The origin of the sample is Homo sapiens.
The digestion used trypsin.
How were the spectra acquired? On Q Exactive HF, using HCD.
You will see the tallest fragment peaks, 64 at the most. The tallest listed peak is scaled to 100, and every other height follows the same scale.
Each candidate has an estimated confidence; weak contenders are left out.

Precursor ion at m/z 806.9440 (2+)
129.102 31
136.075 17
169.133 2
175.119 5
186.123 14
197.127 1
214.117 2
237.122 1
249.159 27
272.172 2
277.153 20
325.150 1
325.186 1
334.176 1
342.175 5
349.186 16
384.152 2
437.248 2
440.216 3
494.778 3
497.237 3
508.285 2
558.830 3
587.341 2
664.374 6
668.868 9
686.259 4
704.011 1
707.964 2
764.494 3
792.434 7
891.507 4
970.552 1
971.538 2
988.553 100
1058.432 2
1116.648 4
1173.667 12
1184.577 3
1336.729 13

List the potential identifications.
YIYGKPVQGVAYVR
Confidence in the match: 99%
Runners-up: none

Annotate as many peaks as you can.
Y immonium = 136.08, int PV-CO = 169.13, y1 = 175.12, int GK = 186.12, int PV = 197.13, a2 = 249.16, b2 = 277.15, int PVQ = 325.19, int IYG = 334.18, int YGK = 349.19, y3 = 437.25, b3 = 440.22, y9++ = 494.78, b4 = 497.24, y4 = 508.29, y10++ = 558.83, y11++ = 587.34, y6 = 664.37, y12++ = 668.87, y7 = 792.43, y8 = 891.51, y9 = 988.55, y10 = 1116.65, y11 = 1173.67, y12 = 1336.73

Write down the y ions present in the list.
y1, y3, y4, y6, y7, y8, y9, y10, y11 and y12.